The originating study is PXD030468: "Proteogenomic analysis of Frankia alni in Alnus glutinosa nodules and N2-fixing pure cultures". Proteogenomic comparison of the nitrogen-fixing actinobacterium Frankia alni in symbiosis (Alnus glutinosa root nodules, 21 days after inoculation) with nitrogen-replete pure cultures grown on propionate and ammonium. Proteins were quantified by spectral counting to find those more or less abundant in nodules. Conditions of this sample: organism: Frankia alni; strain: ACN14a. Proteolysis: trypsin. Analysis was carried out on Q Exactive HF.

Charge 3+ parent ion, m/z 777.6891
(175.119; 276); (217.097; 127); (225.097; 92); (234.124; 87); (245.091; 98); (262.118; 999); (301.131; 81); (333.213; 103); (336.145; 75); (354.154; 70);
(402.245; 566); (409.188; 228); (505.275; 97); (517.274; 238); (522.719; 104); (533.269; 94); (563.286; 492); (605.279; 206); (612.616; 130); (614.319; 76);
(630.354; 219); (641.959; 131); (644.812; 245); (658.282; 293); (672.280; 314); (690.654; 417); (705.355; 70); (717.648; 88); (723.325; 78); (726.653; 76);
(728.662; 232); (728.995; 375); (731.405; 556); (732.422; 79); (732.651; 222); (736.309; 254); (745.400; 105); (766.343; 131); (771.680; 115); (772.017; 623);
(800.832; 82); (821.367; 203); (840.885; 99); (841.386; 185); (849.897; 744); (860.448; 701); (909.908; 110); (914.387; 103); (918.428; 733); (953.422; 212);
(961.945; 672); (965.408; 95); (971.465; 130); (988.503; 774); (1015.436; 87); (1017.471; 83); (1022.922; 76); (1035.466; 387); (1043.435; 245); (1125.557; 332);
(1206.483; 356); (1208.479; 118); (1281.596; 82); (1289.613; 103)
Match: FNFSHGSHEYHQETLDNLR [99%]
Molecular formula: C102H143N31O33
Calculated monoisotopic mass: 2330.0465 Da
Share of listed intensity explained: 81%
Neutral mass: 2330.045 Da
Annotated peaks: 262.118 -> b2+, 988.503 -> y8+, 849.897 -> y14++, 918.428 -> y15++, 860.448 -> y7+, 961.945 -> y16++, 772.017 -> p-NH3+++, 402.245 -> y3+, 731.405 -> y6+, 563.286 -> y9++, 690.654 -> y17+++, 1035.466 -> y17++, 728.995 -> y18+++ M+1, 1206.483 -> b10+, 1125.557 -> y9+, 672.280 -> b11++, 175.119 -> y1+, 736.309 -> b12++, 644.812 -> y10++, 1043.435 -> b9+, 517.274 -> y4+, 728.662 -> y18+++, 409.188 -> b3+, 630.354 -> y5+, 953.422 -> y16-NH3++, 841.386 -> y14-NH3++, 971.465 -> y8-NH3+, 771.680 -> p-H2O+++, 909.908 -> y15-NH3++, 914.387 -> b8+, 840.885 -> y14-H2O++, 245.091 -> b2-NH3+, 965.408 -> b16++, 225.097 -> internal SH, 1015.436 -> a9+, 234.124 -> a2+, 800.832 -> b13++, 301.131 -> internal YH